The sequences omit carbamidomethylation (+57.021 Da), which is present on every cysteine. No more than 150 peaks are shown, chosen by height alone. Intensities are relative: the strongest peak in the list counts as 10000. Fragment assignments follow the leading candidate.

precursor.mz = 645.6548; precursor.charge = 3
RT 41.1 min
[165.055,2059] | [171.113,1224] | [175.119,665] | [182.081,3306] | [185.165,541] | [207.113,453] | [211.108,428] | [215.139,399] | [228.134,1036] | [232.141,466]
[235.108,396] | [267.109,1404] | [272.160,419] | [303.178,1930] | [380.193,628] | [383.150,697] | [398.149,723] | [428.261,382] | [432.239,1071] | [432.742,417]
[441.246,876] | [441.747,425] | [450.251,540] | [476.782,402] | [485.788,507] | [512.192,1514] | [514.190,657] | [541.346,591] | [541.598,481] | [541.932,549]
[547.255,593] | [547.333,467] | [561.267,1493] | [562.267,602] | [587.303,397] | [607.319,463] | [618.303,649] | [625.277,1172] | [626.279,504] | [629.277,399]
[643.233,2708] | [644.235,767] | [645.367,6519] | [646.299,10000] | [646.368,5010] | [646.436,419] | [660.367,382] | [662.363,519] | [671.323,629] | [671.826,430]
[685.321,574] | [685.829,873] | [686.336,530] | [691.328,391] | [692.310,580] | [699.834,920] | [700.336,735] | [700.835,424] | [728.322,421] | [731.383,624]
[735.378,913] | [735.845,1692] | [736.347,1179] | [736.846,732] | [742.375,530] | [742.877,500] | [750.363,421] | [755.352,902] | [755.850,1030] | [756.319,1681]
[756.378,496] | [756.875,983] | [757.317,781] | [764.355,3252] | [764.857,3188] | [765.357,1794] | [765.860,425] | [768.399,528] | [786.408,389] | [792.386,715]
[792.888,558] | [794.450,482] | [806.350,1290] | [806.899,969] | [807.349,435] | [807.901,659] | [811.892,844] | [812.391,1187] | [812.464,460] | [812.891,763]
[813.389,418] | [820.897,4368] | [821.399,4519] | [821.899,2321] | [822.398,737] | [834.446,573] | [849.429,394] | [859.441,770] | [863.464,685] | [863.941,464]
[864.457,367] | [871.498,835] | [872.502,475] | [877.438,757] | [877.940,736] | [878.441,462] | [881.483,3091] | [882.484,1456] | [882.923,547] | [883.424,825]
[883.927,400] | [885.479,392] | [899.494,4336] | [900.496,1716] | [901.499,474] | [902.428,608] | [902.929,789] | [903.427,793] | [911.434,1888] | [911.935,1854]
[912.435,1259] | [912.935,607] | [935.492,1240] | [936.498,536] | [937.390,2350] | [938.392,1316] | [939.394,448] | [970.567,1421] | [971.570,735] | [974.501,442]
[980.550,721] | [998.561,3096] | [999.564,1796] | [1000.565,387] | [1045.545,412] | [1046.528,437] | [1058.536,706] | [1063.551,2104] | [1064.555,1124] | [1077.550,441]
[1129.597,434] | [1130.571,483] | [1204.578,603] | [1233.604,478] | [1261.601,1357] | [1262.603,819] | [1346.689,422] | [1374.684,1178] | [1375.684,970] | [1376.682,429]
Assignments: b2 at 171.113, y1 at 182.081, b3 at 272.160, internal-HEI at 380.193, internal-NMH at 383.150, internal-MHE at 398.149, internal-GTIR at 428.261, b9-18^2+ at 441.246, b9-18^2+ M+1 at 441.747, b9^2+ at 450.251, internal-NMHE at 512.192, internal-MNMH at 514.190, b5 at 541.346, y4 at 561.267, y4 M+1 at 562.267, y5 at 692.310, b14^2+ at 756.378, b8-18 at 794.450, y6 at 806.350, y6 M+1 at 807.349, b15-18^2+ at 811.892, b15-17^2+ at 812.391, b8 at 812.464, b15-17^2+ M+1 at 812.891, b15-17^2+ M+2 at 813.389, b15^2+ at 820.897, b15^2+ M+1 at 821.399, b15^2+ M+2 at 821.899, b15^2+ M+3 at 822.398, a9 at 871.498, a9 M+1 at 872.502, b16^2+ at 877.438, b16^2+ M+1 at 877.940, b16^2+ M+2 at 878.441, b9-18 at 881.483, b9-18 M+1 at 882.484, y15^2+ at 882.923, y15^2+ M+1 at 883.424, y15^2+ M+2 at 883.927, b9 at 899.494, b9 M+1 at 900.496, b9 M+2 at 901.499, y16-18^2+ at 902.428, y16-17^2+ at 902.929, y16-17^2+ M+1 at 903.427, y16^2+ at 911.434, y16^2+ M+1 at 911.935, y16^2+ M+2 at 912.435, y16^2+ M+3 at 912.935, y7 at 937.390, y7 M+1 at 938.392, y7 M+2 at 939.394, a10 at 970.567, a10 M+1 at 971.570, b10-18 at 980.550, b10 at 998.561, b10 M+1 at 999.564, b10 M+2 at 1000.565, b11 at 1129.597, a13 at 1346.689, b13 at 1374.684, b13 M+1 at 1375.684, b13 M+2 at 1376.682
Candidate: LGTIRPSSSVMNMHEIY
Conf.: confident
Mods: none | Elemental formula: C83H135N23O26S2 | From protein: Tubulointerstitial nephritis antigen-like (TINAGL1, Q9GZM7) | Organism: Homo sapiens | Peptide ends: one end was not made by the enzyme | Residues the ladder does not order: I4-R5, P6-S8

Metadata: Biological source: Homo sapiens. The sample was digested using trypsin. How were the spectra acquired? On Orbitrap Fusion Lumos, using HCD.